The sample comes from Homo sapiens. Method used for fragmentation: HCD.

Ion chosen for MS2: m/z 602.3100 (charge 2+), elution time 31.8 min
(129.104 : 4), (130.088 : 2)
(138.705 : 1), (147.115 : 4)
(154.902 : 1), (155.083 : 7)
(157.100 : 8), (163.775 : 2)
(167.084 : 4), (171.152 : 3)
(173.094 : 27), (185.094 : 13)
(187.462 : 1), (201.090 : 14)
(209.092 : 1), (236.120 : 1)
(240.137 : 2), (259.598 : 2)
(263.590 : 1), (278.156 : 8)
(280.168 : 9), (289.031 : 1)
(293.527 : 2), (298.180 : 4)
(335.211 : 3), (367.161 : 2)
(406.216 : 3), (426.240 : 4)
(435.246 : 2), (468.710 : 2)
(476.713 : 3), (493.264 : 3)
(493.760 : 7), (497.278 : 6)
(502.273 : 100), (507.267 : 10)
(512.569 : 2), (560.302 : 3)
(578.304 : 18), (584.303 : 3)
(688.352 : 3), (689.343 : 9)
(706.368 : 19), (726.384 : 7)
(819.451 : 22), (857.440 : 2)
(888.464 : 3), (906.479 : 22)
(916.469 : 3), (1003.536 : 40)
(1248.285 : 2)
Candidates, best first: {"AEPSLQATQMK": "high"}
Mods: none | Share of listed intensity explained: 85% | Cleavages seen: 9 of 10 | Observed mass: 1202.605 Da | Stretches of unproven order: A1-E2
Fragment annotation:
- y9++, 502.27
- y9, 1003.54
- a2, 173.09
- y7, 819.45
- y8, 906.48
- y6, 706.37
- y5, 578.30
- b2, 201.09
- internal PS, 185.09
- y4, 507.27
- y6-NH3, 689.34
- internal PSL-H2O, 280.17
- internal PS-CO, 157.10
- y2, 278.16
- y9-NH3++, 493.76
- internal PSLQA, 497.28
- y1-H2O, 129.10
- y1, 147.12
- internal PSLQ, 426.24
- internal PSL, 298.18
- internal PS-H2O, 167.08
- y6-H2O, 688.35
- y9-H2O++, 493.26
- y3, 406.22
- y1-NH3, 130.09